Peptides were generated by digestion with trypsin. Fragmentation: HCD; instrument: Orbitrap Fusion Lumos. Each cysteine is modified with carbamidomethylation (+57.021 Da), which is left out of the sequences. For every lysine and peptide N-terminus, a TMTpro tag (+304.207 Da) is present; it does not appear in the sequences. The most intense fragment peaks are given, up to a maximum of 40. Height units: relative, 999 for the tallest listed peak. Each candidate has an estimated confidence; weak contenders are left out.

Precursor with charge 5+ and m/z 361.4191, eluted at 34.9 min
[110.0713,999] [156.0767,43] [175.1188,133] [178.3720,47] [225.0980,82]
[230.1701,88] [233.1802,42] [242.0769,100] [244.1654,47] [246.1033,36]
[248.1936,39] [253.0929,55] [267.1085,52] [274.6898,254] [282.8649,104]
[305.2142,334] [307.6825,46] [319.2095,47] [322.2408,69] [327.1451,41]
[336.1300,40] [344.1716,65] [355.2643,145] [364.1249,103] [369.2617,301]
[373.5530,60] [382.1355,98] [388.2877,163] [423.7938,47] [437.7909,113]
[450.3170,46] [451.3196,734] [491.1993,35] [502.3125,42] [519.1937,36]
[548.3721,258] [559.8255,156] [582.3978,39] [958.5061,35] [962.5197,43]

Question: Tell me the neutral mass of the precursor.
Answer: Result 1802.059 Da; calc: (m/z − 1.00728) × 5.

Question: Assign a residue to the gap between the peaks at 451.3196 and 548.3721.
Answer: They sit 97.0525 apart, and that matches proline (P) (residue mass 97.0528).

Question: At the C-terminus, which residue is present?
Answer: The residue is lysine (K).

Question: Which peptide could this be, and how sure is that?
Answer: KHEDHPK
Certainty: 0.99

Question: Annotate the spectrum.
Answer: y1 (451.3196), y2 (548.3721), y2²⁺ (274.6898), b1²⁺ (369.2617), b2²⁺ (437.7909), b3²⁺ (502.3125), b4²⁺ (559.8255), b4³⁺ (373.5530), int DH-CO (225.0980), int DH (253.0929), int HE (267.1085), int HED-H2O (364.1249), int HED (382.1355), int HEDH (519.1937), imm(H) (110.0713), intact tag (305.2142)